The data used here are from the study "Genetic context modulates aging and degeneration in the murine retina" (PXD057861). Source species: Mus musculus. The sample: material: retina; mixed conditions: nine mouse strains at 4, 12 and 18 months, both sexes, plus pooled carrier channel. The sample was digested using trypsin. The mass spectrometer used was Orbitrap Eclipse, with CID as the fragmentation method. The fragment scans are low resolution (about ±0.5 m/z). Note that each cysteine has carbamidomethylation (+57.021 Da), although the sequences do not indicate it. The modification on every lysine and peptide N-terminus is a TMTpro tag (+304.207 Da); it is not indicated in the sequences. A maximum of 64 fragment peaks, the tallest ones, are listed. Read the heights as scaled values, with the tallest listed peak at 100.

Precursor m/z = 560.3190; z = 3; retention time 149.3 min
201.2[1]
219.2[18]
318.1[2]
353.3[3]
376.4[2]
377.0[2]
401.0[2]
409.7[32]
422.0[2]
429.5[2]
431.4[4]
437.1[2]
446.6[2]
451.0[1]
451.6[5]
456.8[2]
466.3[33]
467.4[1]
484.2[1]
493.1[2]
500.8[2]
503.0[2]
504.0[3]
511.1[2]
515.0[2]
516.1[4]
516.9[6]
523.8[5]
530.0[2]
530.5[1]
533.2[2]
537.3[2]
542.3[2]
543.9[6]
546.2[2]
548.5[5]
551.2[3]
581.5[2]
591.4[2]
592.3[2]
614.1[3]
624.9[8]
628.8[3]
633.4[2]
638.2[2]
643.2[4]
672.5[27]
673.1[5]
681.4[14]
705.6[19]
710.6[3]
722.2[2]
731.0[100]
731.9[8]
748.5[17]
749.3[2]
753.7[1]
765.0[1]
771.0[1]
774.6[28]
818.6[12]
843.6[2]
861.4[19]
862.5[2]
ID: ATDLLLDDSLVSL, probability 99%
Modifications: only the fixed ones | Chemical formula: C68[13C]7H128N14[15N]2O26 | Bonds covered: 9 of 12 | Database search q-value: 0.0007 | Protein: Peroxiredoxin-5, mitochondrial (Prdx5, P99029) | Residues: 156-168 | Observed mass: 1677.935 Da | Cleavage: one end was not made by the enzyme | Order taken from the database: T2-L4, D8-S9
Ions assigned: y2 = 219.2 | b1 = 376.4 | b5++ = 409.7 | y4 = 431.4 | b6++ = 466.3 | b7-H2O++ = 515.0 | b9++ = 624.9 | y6 = 633.4 | b10-H2O++ = 672.5 | b10++ = 681.4 | b4 = 705.6 | b11++ = 731.0 | y7 = 748.5 | y7 isotope = 749.3 | b12++ = 774.6 | b5 = 818.6 | y8 = 861.4 | y8 isotope = 862.5